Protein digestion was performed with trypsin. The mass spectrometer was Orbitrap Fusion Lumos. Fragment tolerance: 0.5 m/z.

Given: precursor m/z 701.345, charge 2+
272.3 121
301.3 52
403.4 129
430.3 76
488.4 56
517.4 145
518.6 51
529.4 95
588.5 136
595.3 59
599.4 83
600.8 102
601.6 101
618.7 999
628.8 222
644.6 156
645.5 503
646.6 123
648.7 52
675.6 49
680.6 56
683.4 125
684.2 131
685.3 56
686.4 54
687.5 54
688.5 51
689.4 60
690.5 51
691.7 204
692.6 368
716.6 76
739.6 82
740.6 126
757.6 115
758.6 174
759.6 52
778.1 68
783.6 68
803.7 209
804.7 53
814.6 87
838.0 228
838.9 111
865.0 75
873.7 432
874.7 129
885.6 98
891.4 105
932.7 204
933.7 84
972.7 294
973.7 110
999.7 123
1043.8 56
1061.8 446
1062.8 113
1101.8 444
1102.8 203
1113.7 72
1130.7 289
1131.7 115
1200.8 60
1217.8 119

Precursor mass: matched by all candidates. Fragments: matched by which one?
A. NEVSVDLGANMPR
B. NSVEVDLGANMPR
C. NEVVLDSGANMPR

Chosen: B (NSVEVDLGANMPR). Tally of matched b and y ions: 16 for A, 20 for B and 11 for C.

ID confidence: secure, 99%
Peak identities: y2+ 272.3 | b3+ 301.3 | y3+ 403.4 | b4+ 430.3 | y4+ 517.4 | y4+ 13C 518.6 | b5+ 529.4 | y5+ 588.5 | b6+ or y12++ 644.6 | y6+ 645.5 | y6+ 13C 646.6 | parent-H2O++ 692.6 | b7-H2O+ 739.6 | b7-NH3+ or y7-H2O+ 740.6 | b7+ 757.6 | y7+ 758.6 | y7+ 13C 759.6 | b8+ 814.6 | y8+ 873.7 | y8+ 13C 874.7 | b9+ 885.6 | y9+ 972.7 | y9+ 13C 973.7 | b10+ 999.7 | y10+ 1101.8 | y10+ 13C 1102.8 | b11-NH3+ 1113.7 | b11+ 1130.7 | b11+ 13C 1131.7 | y11+ 1200.8